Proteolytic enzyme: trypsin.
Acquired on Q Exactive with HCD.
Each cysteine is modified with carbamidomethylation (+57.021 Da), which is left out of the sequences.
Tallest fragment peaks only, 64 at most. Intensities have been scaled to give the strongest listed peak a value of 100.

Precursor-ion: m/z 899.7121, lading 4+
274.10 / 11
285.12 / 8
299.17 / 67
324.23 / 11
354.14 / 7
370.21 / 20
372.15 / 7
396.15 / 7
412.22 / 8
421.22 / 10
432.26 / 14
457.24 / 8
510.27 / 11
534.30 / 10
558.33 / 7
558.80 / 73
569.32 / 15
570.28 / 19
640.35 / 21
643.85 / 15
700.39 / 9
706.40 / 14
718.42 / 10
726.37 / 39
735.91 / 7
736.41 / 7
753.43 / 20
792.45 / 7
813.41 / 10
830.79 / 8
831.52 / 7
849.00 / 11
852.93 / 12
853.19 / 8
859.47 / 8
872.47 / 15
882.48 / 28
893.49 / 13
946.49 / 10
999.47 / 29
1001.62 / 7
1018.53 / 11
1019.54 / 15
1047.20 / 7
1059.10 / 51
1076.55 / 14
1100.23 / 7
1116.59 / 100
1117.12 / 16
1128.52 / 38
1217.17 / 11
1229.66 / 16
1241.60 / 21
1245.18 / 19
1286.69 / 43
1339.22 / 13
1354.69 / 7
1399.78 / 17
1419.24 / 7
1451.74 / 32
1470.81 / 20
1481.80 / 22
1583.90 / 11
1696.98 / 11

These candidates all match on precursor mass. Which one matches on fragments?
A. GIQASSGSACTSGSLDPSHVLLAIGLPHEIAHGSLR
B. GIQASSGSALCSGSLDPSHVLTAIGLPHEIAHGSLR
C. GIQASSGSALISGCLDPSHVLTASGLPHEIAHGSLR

A

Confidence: 99%
What each peak is: 299.17 is b3; 370.21 is b4; 421.22 is int. PSHV; 432.26 is y4; 457.24 is b5; 510.27 is y9 2+; 534.30 is int. PSHVL; 558.80 is y10 2+; 569.32 is y5; 640.35 is y6; 643.85 is y12 2+; 700.39 is y13 2+; 706.40 is y20 3+; 735.91 is y14 2+; 736.41 is y7-NH3; 753.43 is y7; 792.45 is y15 2+; 849.00 is y16 2+; 859.47 is y25 3+; 882.48 is y8; 946.49 is y27 3+; 1019.54 is y9; 1047.20 is y31 3+; 1059.10 is y20 2+; 1116.59 is y10; 1229.66 is y11; 1245.18 is y24 2+; 1286.69 is y12; 1339.22 is y26 2+; 1399.78 is y13; 1419.24 is y27 2+; 1470.81 is y14; 1583.90 is y15; 1696.98 is y16